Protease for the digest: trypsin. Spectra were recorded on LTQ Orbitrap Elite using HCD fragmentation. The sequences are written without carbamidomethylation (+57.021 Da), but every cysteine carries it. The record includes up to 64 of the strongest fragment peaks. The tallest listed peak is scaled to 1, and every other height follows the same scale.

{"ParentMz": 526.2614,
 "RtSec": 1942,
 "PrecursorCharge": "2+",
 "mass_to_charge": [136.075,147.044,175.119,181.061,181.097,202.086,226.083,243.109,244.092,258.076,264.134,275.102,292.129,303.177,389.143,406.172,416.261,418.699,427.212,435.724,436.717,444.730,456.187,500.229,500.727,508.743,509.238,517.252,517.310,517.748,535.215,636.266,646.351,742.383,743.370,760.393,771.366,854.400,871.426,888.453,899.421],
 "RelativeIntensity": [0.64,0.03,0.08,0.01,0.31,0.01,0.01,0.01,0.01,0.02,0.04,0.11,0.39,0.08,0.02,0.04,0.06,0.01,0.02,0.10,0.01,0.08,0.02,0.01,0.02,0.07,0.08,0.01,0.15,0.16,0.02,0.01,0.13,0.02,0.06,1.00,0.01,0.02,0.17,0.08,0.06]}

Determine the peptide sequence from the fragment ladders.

The uncharged mass of the precursor at m/z 526.2614 (2+) is 1050.508 Da.

Starting from water plus a proton (19.018), the y series reads from the C-terminus:
y1 175.119: +156.101 = R
y2 303.177: +128.058 = Q
y3 416.261: +113.084 = L/I
y4 517.310: +101.049 = T
y5 646.351: +129.041 = E
y6 760.393: +114.042 = N
y7 888.453: +128.060 = Q
Difference between MH+ and the last y ion: 163.06 = Y

b ladder, starting at 1.007 for a proton, read from the N-terminus:
b2 292.129: +291.122 = a gap that could be Q + Y
b3 406.172: +114.043 = N
b4 535.215: +129.043 = E
b5 636.266: +101.051 = T
Delta mass, final b ion to full peptide (MH+ minus water): 397.24 = a stretch of undetermined residues

The peptide in the match is YQNETIQR, at 1050.509 Da by calculation. Caveat: nothing in these steps tells L from I.

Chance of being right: 99%
Labelled peaks: 175.119: y1 | 303.177: y2 | 416.261: y3 | 517.310: y4 | 646.351: y5 | 760.393: y6 | 888.453: y7 | 444.730: y7 2+ | 292.129: b2 | 406.172: b3 | 535.215: b4 | 636.266: b5 | 742.383: y6-H2O | 743.370: y6-NH3 | 871.426: y7-NH3 | 435.724: y7-H2O 2+ | 275.102: b2-NH3 | 389.143: b3-NH3 | 264.134: a2 | 517.252: p-H2O 2+ | 517.748: p-NH3 2+ | 226.083: int NE-H2O | 243.109: int QN | 244.092: int NE | 136.075: immonium Y